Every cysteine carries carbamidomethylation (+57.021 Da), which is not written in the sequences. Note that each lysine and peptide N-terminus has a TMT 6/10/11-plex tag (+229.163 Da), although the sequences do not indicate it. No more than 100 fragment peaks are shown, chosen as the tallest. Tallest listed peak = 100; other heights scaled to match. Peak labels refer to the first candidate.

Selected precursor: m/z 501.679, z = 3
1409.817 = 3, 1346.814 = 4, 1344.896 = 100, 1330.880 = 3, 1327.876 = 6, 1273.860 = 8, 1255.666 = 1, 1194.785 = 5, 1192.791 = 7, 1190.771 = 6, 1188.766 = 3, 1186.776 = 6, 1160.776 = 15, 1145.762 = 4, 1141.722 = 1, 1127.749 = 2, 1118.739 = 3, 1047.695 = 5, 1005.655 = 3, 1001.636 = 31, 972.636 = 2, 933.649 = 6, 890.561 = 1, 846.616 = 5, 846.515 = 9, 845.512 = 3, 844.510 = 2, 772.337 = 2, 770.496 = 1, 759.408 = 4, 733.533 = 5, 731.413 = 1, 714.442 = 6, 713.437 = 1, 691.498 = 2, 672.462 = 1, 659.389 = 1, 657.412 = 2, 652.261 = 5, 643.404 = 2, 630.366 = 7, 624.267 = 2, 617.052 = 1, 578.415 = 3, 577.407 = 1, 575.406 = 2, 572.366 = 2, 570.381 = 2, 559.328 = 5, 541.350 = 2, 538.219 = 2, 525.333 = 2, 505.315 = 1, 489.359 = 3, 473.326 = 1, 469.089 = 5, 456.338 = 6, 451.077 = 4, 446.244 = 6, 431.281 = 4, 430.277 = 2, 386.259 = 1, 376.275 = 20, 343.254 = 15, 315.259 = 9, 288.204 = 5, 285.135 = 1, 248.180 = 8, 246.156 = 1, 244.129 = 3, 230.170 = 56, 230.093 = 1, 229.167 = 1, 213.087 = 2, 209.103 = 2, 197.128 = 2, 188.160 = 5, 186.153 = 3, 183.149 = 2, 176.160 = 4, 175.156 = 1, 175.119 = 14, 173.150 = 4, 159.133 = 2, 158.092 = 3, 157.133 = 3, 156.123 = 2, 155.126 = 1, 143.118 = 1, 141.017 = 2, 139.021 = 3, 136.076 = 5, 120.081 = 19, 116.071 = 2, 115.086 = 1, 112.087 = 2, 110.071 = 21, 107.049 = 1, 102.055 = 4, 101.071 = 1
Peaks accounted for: 376.275 (y1); 733.533 (y2); 846.616 (y3); 933.649 (y4); 1047.695 (y5); 1160.776 (y6); 343.254 (b1); 456.338 (b2); 570.381 (b3); 657.412 (b4); 770.496 (b5); 1127.749 (b6); 315.259 (a1); 230.170 (tag ion)
Peptide: ILNSLKK
Conf.: 90%
Alternative assignments: IINSIKK (5%)
Molecular formula: C61[13C]12H130N13[15N]3O16; Measured neutral mass: 1502.015 Da

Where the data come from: Organism(s): Homo sapiens. The sample: material: esophageal biopsy; multiplexed: Barrett's esophagus, paired adjacent normal and non-Barrett's control biopsies. The digesting enzyme was trypsin. Acquisition instrument: Q Exactive HF-X. Fragment m/z values are singly charged equivalents where a charge could be assigned, and as recorded otherwise.